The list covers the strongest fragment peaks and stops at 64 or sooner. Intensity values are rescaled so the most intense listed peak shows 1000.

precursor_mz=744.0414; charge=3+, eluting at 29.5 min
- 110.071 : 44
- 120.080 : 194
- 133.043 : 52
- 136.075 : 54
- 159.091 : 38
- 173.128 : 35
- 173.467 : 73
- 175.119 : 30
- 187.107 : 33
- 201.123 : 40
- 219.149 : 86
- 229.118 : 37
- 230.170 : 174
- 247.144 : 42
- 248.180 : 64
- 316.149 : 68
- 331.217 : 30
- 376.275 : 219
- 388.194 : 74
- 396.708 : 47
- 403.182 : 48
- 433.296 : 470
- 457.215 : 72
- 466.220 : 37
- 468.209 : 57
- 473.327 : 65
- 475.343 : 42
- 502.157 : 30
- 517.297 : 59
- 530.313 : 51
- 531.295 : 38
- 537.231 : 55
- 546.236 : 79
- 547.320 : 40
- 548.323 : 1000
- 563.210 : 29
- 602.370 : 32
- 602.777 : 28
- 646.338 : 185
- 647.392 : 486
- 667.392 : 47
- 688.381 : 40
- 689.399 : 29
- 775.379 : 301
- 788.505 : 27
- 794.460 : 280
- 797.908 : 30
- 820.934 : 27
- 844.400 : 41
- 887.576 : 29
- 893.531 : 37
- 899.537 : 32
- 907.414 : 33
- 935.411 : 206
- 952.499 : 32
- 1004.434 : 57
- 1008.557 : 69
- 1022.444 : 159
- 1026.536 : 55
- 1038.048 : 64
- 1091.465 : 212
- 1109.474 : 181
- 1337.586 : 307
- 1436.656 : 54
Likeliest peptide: [TMT6plex]-TWEEC[Carbamidomethyl]SSIDVFVN[Deamidated]GK[TMT6plex]
Estimated probability: 99%
Elemental formula: C93[13C]8H154N20[15N]2O32S
Precursor error: -0.3 ppm
Matched intensity: 78%
Bonds covered: 14 of 14
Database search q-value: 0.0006
Protein's organism: Chaetomium thermophilum
Residues whose order the peaks leave open: none
Matched peaks:
120.080 immonium F
133.043 immonium C(cam)
159.091 immonium W
173.128 internal-SI-CO
201.123 internal-SI
219.149 internal-VF-CO
229.118 internal-ID
230.170 intact tag
247.144 internal-VF
316.149 internal-SID
331.217 b1
376.275 y1
403.182 internal-SSID
433.296 y2
517.297 b2
530.313 y3-H2O
531.295 y3-NH3
548.323 y3
646.338 b3
647.392 y4
775.379 b4
794.460 y5
893.531 y6
907.414 a5
935.411 b5
1004.434 b6-H2O
1008.557 y7
1022.444 b6
1091.465 b7-H2O
1109.474 b7
1337.586 b9
1436.656 b10

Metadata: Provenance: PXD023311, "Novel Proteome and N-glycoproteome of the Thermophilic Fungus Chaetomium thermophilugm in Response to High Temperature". The sample comes from Thermochaetoides thermophila. Proteins were cut into peptides with trypsin. Tandem mass spectra were obtained on Q Exactive Plus by means of HCD fragmentation.